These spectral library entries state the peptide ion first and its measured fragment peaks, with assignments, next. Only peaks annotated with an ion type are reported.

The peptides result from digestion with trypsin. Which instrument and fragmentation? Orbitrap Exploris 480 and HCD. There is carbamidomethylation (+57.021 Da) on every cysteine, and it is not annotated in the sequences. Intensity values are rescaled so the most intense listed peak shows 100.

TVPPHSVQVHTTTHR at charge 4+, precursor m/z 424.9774
101.071 16 Imm-Q
110.071 33 Imm-H
173.128 100 a2
175.119 15 y1
195.112 5 int. PP
201.123 17 b2
235.119 8 int. PH
376.692 7 y6^2
428.888 10 b12^3
434.893 22 y11^3
467.245 23 y12^3
499.595 63 y13^3
514.274 9 y4
583.306 13 y10^2
615.319 16 y5
646.326 5 int. PPHSVQ
651.836 9 y11^2
652.341 9 y11^2 13C
691.363 4 y12-18^2
700.365 15 y12^2
752.373 8 y6
How sure: 99%